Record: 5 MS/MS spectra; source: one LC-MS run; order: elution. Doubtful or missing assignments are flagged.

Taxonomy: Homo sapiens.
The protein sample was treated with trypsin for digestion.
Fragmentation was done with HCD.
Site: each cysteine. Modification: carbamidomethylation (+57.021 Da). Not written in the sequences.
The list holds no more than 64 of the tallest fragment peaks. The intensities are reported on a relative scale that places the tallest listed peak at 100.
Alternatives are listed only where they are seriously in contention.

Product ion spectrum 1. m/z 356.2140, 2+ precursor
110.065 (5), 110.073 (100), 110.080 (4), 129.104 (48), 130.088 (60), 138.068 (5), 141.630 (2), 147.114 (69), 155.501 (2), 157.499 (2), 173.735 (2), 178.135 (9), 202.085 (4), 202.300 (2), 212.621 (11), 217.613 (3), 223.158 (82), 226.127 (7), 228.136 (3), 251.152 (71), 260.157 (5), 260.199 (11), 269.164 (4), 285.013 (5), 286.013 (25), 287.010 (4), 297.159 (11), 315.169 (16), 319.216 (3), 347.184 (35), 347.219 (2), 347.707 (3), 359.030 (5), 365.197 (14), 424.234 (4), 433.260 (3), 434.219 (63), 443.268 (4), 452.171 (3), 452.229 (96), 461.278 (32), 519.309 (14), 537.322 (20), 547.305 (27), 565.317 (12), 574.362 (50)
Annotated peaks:
ion	m/z
imm H	110.073
y1-H2O	129.104
y1-NH3	130.088
y1	147.114
internal NS	202.085
b4-H2O^2	217.613
a2	223.158
internal IN	228.136
b2	251.152
y2	260.199
internal INS-H2O	297.159
internal INS	315.169
b3-H2O	347.184
b3	365.197
a4	424.234
b4-H2O	434.219
y4-H2O	443.268
b4	452.229
y4	461.278
a5	537.322
b5-H2O	547.305
b5	565.317
y5	574.362
Assignment: HINSIK [0.50]; else HLNSLK [0.50]
I/L variants: identical fragment masses.
Precursor neutral mass: 710.413 Da

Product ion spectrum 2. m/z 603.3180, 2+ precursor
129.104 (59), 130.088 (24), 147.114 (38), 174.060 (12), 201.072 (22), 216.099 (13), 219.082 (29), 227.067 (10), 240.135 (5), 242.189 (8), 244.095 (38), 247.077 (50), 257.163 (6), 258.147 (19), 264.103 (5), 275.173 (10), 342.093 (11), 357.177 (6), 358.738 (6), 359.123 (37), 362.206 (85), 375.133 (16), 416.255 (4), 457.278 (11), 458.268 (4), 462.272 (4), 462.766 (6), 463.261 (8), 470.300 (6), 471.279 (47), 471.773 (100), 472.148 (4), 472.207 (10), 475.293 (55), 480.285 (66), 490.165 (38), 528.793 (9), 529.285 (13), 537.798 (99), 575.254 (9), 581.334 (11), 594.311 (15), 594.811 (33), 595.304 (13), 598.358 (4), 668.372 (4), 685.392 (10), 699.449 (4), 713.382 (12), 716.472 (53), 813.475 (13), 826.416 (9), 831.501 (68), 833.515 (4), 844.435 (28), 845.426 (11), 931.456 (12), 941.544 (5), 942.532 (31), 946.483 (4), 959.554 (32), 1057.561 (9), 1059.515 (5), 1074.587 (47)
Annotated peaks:
ion	m/z
y1-H2O	129.104
y1-NH3	130.088
y1	147.114
internal SQ	216.099
a2	219.082
internal LK	242.189
internal DQ	244.095
b2	247.077
y2-H2O	257.163
y2-NH3	258.147
y2	275.173
internal QDL	357.177
y6^2	358.738
internal DQD	359.123
y3	362.206
b3	375.133
y7^2	416.255
y4-H2O	457.278
y4-NH3	458.268
internal DLKI	470.300
y8-H2O^2	471.279
y8-NH3^2	471.773
b4-H2O	472.148
internal DQDL	472.207
y4	475.293
y8^2	480.285
b4	490.165
y9-H2O^2	528.793
y9-NH3^2	529.285
y9^2	537.798
parent-H2O^2	594.311
parent-NH3^2	594.811
y6-NH3	699.449
y6	716.472
b7-H2O	826.416
y7	831.501
b7	844.435
b8	931.456
y8-H2O	941.544
y8-NH3	942.532
y8	959.554
y9-NH3	1057.561
b9	1059.515
y9	1074.587
Assignment: MDQDLKISQK [0.99]
Mods: none | Chemical formula: C50H88N14O18S | Precursor mass error: +7.7 ppm | Bonds covered: 8 of 9 | Precursor neutral mass: 1204.621 Da | Residues the ladder does not order: L5-K6

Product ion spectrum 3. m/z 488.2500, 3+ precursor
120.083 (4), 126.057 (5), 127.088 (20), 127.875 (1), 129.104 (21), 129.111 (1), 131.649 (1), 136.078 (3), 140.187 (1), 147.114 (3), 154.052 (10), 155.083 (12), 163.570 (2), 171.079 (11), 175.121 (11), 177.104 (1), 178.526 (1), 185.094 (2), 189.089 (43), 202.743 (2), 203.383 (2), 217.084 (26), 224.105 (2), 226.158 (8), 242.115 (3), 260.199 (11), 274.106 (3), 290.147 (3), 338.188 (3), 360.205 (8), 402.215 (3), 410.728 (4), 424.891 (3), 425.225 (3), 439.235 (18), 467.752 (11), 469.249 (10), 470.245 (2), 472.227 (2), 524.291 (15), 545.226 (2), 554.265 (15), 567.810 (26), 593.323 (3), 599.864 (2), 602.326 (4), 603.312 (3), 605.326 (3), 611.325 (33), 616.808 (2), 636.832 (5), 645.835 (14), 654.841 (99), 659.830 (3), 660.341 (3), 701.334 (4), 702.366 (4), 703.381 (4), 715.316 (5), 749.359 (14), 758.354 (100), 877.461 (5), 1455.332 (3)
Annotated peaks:
ion	m/z
imm F	120.083
a2	127.088
b2	155.083
y1	175.121
internal PS	185.094
b3-H2O	224.105
b3	242.115
y6^2	360.205
y7-NH3^2	402.215
y7^2	410.728
y8^2	467.752
y13^3	469.249
y9^2	524.291
y10^2	567.810
y11-H2O^2	602.326
y5-NH3	605.326
y11^2	611.325
y12-H2O^2	645.835
y12^2	654.841
y6-NH3	702.366
Assignment: GPSSSLNTPGSFRR [0.90]
Mods: none | Chemical formula: C61H99N21O21 | Precursor mass error: -2.9 ppm | Bonds covered: 9 of 13 | Precursor neutral mass: 1461.728 Da | Residues the ladder does not order: P9-R13

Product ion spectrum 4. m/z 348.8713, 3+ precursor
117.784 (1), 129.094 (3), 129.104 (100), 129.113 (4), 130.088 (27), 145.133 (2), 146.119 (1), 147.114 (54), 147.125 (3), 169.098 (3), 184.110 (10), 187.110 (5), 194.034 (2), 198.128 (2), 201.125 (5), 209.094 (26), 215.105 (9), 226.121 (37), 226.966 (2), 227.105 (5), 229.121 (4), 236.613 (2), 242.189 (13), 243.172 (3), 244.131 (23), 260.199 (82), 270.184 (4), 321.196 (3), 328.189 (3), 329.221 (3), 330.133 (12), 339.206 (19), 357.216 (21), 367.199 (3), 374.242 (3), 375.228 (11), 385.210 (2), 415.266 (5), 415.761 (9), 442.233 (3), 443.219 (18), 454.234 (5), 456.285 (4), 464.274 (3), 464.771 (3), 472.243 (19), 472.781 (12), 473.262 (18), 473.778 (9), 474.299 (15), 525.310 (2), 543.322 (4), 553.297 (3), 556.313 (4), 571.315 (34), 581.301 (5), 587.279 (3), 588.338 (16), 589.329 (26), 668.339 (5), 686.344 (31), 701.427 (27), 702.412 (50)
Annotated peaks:
ion	m/z
y1-H2O	129.104
y1-NH3	130.088
y1	147.114
a2	187.110
internal LD-CO	201.125
b2	215.105
internal LD	229.121
y2-H2O	242.189
y2-NH3	243.172
internal DK	244.131
y2	260.199
internal LDV	328.189
internal DVN(deam)	330.133
y3-H2O	357.216
y3	375.228
y7^2	415.761
internal LDVN(deam)	443.219
b4	456.285
internal DKLD	472.243
y4	474.299
a5	543.322
b5	571.315
y5	589.329
y6	702.412
Assignment: VDKLDVN(deam)IK [0.99]
Mods: deamidation on N7 | Chemical formula: C46H81N11O16 | Precursor mass error: +5.5 ppm | Bonds covered: 7 of 8 | Precursor neutral mass: 1043.592 Da | Residues the ladder does not order: V1-D2

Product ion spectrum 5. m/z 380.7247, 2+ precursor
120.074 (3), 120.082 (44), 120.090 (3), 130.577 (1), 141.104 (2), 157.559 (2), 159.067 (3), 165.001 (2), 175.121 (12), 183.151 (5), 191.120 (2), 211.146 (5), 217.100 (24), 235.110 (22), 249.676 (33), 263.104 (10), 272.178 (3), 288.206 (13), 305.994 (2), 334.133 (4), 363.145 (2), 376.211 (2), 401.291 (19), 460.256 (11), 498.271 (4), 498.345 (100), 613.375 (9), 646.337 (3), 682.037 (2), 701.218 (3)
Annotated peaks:
ion	m/z
imm F	120.082
y1	175.121
internal PL-CO	183.151
internal PL	211.146
a2	235.110
y4^2	249.676
b2	263.104
y2	288.206
y3	401.291
y4	498.345
y5	613.375
Assignment: FDPLLR [0.99]
Mods: none | Chemical formula: C36H57N9O9 | Precursor mass error: +9.1 ppm | Bonds covered: 5 of 5 | Precursor neutral mass: 759.435 Da | Residues the ladder does not order: none